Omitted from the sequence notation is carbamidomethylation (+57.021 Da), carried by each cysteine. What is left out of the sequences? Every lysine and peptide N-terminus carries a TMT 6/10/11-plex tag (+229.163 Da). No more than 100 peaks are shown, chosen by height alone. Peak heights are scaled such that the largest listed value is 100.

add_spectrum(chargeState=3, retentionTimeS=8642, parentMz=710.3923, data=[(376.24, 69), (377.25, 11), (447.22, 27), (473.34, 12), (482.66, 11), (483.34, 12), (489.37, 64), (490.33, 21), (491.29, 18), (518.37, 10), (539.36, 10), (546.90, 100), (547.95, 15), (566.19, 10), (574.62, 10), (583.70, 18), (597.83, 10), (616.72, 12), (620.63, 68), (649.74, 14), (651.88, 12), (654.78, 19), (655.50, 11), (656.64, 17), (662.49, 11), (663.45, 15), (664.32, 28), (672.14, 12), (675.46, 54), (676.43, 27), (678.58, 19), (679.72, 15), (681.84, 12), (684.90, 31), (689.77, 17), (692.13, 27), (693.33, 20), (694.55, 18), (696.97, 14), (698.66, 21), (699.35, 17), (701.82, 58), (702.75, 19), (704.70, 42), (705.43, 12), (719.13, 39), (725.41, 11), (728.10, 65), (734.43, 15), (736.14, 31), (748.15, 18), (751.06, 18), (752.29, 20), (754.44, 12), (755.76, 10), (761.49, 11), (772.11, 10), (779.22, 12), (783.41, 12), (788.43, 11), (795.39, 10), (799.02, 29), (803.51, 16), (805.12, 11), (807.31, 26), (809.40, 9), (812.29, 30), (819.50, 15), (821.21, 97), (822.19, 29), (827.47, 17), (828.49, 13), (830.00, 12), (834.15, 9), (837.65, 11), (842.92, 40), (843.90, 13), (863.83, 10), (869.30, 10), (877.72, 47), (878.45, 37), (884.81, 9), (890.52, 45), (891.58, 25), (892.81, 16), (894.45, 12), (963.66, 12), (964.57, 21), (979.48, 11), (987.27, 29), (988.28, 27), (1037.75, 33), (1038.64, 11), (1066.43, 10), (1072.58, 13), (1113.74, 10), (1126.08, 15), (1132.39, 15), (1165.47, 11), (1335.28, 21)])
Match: TTFTFHQFSQWLK, 99%
Molecular formula: C97[13C]8H151N21[15N]2O24; Calculated monoisotopic mass: 2128.1511 Da; Precursor mass error: +1.8 ppm; Cleavages seen: 9 of 12; Protein: Lipase maturation factor 2 (LMF2, Q9BU23); Protein positions: 350-362; Order taken from the database: T1-T4
Fragment matches:
ion	m/z
b_7 2+	546.90
b_11 2+	821.21
y_1	376.24
b_8 2+	620.63
b_10 2+	728.10
y_2	489.37
y_3	675.46
b_12 2+	877.72
y_5	890.52
precursor-H2O 3+	704.70
y_6	1037.75
y_3 M+1	676.43
y_5 M+1	891.58
b_6	964.57
y_2 M+1	490.33
b_5	827.47
y_4	803.51
y_8 2+	651.88
y_6 M+1	1038.64
y_1 M+1	377.25
y_9 2+	725.41

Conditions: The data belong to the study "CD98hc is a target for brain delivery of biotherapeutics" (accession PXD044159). The sample under study is from Homo sapiens. The sample was digested using trypsin. Instrument and fragmentation method: Orbitrap Fusion, CID. MS2 resolution: low (0.5 m/z tolerance).